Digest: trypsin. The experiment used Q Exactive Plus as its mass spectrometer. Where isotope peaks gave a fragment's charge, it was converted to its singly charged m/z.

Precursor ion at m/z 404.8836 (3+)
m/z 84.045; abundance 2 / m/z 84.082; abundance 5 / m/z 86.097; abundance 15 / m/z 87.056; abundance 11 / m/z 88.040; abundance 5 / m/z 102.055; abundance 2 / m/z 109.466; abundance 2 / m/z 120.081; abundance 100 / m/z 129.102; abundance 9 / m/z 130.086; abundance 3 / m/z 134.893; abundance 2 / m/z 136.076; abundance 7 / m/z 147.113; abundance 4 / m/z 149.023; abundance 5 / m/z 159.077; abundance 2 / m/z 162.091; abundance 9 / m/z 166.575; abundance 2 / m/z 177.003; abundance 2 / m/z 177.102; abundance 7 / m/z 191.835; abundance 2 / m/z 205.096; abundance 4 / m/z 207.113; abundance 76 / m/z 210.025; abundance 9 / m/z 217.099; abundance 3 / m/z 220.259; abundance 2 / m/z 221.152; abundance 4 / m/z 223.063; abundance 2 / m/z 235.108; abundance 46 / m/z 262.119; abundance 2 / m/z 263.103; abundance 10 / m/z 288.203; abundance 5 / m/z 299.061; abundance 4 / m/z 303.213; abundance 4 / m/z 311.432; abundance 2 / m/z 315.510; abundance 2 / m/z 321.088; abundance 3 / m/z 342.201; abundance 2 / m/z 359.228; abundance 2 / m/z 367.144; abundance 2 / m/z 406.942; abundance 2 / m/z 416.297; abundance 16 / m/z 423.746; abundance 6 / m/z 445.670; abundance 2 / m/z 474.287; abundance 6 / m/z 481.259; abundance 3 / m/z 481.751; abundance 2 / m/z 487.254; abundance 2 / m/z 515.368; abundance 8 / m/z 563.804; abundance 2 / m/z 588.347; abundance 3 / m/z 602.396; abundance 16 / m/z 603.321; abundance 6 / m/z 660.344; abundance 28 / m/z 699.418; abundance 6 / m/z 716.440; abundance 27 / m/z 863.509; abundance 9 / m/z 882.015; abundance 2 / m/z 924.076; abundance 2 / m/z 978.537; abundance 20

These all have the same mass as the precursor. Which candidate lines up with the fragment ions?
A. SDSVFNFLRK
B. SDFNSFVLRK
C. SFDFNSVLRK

Answer: C, SFDFNSVLRK. Tally of matched b and y ions: 3 for A, 5 for B and 9 for C.

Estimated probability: 0.99
Interpreted peaks:
147.11	y1
303.21	y2
416.30	y3
515.37	y4
602.40	y5
716.44	y6
863.51	y7
978.54	y8
235.11	b2
129.10	y1-H2O
130.09	y1-NH3
699.42	y6-NH3
423.75	y7-NH3^2
481.26	y8-NH3^2
217.10	b2-H2O
207.11	a2
262.12	internal FN
263.10	internal FD
84.08	immonium K-NH3
86.10	immonium L/I
87.06	immonium N
88.04	immonium D
120.08	immonium F